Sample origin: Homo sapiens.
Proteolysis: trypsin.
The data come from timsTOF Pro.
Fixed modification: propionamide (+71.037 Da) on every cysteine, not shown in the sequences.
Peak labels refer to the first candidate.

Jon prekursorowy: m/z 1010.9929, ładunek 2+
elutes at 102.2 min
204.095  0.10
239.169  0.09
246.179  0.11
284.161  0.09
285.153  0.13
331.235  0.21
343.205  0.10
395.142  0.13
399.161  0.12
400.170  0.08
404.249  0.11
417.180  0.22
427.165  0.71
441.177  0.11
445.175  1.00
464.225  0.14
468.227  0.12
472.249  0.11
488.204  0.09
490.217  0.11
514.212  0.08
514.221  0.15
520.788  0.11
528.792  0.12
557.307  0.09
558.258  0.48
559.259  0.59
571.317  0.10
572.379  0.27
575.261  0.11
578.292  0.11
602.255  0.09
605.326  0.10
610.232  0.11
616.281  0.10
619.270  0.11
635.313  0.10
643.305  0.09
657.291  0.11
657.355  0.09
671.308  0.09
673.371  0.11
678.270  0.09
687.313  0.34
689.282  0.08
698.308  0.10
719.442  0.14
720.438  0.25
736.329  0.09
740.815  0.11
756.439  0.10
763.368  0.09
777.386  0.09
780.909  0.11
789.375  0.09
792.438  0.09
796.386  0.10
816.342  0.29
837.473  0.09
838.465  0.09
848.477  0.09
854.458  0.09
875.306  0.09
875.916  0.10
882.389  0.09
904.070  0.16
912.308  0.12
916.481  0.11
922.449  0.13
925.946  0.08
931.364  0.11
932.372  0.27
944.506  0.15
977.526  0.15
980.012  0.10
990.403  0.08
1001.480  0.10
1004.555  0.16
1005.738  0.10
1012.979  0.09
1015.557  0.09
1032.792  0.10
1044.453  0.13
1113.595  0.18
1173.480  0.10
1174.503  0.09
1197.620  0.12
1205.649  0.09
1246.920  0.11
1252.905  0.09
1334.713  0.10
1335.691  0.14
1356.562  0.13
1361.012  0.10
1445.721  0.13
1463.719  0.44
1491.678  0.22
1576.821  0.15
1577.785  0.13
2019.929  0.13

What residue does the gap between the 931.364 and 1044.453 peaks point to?
Observed 113.089, residue mass 113.084, matched to leucine or isoleucine (L/I).

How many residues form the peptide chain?
Length: 17 residues.

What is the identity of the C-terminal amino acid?
Lysine, i.e. K.

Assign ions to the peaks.
331.235 → y3+ +ALK
572.379 → y5+ +QL
719.442 → y6+ +F
848.477 → y7+ +E
977.526 → y8+ +E
1205.649 → y10+ +DL
1463.719 → y12+ +EE
1576.821 → y13+ +I
445.175 → b4+
558.258 → b5+ +I
687.313 → b6+ +E
816.342 → b7+ +E
931.364 → b8+ +D
1044.453 → b9+ +L
1173.480 → b10+ +E
1445.721 → y12-H2O+
427.165 → b4-H2O+
417.180 → a4+

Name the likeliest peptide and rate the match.
  (pyro)-QM(ox)SVIEEDLEEFQLALK, probability 0.99

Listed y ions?
y3, y5, y6, y7, y8, y10, y12 and y13.

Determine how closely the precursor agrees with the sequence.
The error is +0.1 ppm, given a calculated m/z of 1010.9928.